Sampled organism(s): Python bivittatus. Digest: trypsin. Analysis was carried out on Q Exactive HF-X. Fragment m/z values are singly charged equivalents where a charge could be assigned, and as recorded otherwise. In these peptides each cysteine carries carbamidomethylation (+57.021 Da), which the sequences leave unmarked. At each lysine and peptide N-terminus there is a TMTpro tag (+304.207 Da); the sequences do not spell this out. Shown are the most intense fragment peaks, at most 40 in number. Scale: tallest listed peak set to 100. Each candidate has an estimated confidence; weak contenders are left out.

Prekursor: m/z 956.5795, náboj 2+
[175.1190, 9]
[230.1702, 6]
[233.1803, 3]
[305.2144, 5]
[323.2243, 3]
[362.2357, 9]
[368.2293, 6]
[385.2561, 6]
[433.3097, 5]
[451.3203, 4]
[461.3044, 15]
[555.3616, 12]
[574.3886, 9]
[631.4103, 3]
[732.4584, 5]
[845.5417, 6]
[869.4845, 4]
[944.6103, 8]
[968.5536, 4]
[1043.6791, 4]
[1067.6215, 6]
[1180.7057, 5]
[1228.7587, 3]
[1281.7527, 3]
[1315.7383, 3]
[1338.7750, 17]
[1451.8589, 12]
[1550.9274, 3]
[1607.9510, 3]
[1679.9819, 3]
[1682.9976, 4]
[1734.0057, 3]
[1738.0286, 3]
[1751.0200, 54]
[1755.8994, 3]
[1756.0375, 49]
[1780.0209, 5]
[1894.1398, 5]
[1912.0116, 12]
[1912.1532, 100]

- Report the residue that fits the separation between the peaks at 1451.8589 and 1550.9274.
  Peak-to-peak difference 99.0685; matches valine (V), residue mass 99.0684.

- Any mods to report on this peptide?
  No, there is none to report.

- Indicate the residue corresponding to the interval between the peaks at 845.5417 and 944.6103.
  Subtraction gives 99.0686, which matches the residue mass of valine (V) (99.0684).

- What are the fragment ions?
  175.1190 y1 +R, 385.2561 y3 +PI, 555.3616 y5 +GI, 869.4845 y8 +NAE, 968.5536 y9 +V, 1067.6215 y10 +V, 1180.7057 y11 +I, 1281.7527 y12 +T, 1338.7750 y13 +G, 1451.8589 y14 +I, 1550.9274 y15 +V, 362.2357 b1 +G, 461.3044 b2 +V, 574.3886 b3 +I, 631.4103 b4 +G, 732.4584 b5 +T, 845.5417 b6 +I, 944.6103 b7 +V, 1043.6791 b8 +V, 1228.7587 b10 +NA, 368.2293 y3-NH3, 433.3097 a2, 1912.1532 prec, 305.2144 whole tag

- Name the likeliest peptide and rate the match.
  GVIGTIVVNAEGIPIR (high)

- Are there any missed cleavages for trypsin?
  No missed sites.

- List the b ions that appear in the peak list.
  b1, b2, b3, b4, b5, b6, b7, b8 and b10.